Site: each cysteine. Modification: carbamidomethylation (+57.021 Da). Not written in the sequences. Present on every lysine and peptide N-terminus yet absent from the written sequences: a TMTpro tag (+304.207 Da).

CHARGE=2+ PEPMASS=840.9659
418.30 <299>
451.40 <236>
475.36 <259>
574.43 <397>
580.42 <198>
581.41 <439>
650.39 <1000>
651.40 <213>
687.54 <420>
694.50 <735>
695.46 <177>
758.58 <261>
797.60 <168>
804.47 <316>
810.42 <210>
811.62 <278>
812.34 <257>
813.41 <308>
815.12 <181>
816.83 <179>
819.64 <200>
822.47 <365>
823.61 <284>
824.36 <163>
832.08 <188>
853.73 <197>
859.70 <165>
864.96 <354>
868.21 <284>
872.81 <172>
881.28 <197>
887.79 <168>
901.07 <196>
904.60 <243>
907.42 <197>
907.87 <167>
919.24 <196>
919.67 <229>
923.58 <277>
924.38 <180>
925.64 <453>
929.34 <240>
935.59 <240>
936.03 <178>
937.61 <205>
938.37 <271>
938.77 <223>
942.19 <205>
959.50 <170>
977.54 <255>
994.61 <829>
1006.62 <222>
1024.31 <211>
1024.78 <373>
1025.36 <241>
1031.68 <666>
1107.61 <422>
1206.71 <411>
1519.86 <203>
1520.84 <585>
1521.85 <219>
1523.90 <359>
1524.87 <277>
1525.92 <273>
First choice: GIVIATGDSTVMGR
Confidence: highly likely
Modifications: only the fixed ones | Monoisotopic mass: 1679.9201 Da | Error: -1.7 ppm | From protein: Sodium/potassium-transporting ATPase subunit alpha (EGK_01498, A0A8J8YDU7) | Location: 264-277 | Residues the ladder does not order: G1-I2, G7-D8, S9-R14
Fragment assignments: y6 at 650.39, y8 +GD at 822.47, y9 +T at 923.58, y10 +A at 994.61, y11 +I at 1107.61, y12 +V at 1206.71, b2 +GI at 475.36, b3 +V at 574.43, b4 +I at 687.54, b5 +A at 758.58, b6 +T at 859.70, b8 +GD at 1031.68, y10-NH3 at 977.54, precursor-H2O 2+ at 832.08, y6 isotope at 651.40, y9 isotope at 924.38

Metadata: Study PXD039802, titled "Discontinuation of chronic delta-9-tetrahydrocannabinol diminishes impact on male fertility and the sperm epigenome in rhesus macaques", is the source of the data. The material is from Macaca mulatta. Conditions of this sample: run type: fraction series; material: seminal fluid; mixed conditions: pre-THC, moderate THC, heavy THC and post-discontinuation samples plus pooled reference. Proteolytic enzyme: trypsin. MS/MS acquired on Orbitrap Fusion. Fragment m/z values are accurate only to about 0.5.